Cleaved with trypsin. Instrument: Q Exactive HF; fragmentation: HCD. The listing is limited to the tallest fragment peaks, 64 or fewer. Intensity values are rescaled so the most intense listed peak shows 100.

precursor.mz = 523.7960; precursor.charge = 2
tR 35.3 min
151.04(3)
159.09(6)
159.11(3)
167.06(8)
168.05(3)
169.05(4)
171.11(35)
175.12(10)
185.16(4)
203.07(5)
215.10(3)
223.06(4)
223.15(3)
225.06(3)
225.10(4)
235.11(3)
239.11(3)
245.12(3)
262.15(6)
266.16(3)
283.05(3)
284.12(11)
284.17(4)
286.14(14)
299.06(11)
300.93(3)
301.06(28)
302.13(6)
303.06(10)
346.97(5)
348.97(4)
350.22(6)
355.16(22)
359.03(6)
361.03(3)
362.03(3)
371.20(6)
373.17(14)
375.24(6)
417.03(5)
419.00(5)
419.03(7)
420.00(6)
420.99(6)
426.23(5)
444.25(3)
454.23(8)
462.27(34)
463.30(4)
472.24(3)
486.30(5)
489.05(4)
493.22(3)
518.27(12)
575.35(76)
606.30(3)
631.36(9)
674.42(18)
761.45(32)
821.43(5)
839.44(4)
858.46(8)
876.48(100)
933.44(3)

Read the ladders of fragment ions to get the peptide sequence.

The precursor sits at m/z 523.7960 with charge 2+, so the neutral mass is 1045.577 Da.

For the y series, read from the C-terminus and start from water plus a proton (19.018):
y1 175.12: +156.10 = R
y2 262.15: +87.03 = S
y3 375.24: +113.09 = L/I
y4 462.27: +87.03 = S
y5 575.35: +113.08 = L/I
y6 674.42: +99.07 = V
y7 761.45: +87.03 = S
y8 876.48: +115.03 = D
End of the y ladder to MH+: 170.10 = a gap that fits A + V, or G + L/I (order open)

b series, N-terminal residue first, counted from a proton (1.007):
b2 171.11: +170.10 = a gap that fits A + V, or G + L/I (order open)
b3 286.14: +115.03 = D
b4 373.17: +87.03 = S
b5 472.24: +99.07 = V

These steps get as far as [170.10]DSVLSLSR, leaving the gaps open. L is written for L/I.

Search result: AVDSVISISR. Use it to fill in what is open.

170.10 = AV (calculated 170.106)
Its calculated mass is 1045.577 Da, and the precursor gives 1045.577.

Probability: 99%
Fragment assignments: b2 = 171.11, y1 = 175.12, internal DS = 203.07, internal VD = 215.10, y2-NH3 = 245.12, y2 = 262.15, internal VDS-H2O = 284.12, b3 = 286.14, internal VDS = 302.13, b4-H2O = 355.16, b4 = 373.17, y3 = 375.24, a5 = 444.25, b5-H2O = 454.23, y4 = 462.27, b5 = 472.24, y5 = 575.35, y6 = 674.42, y7 = 761.45, y8-H2O = 858.46, y8 = 876.48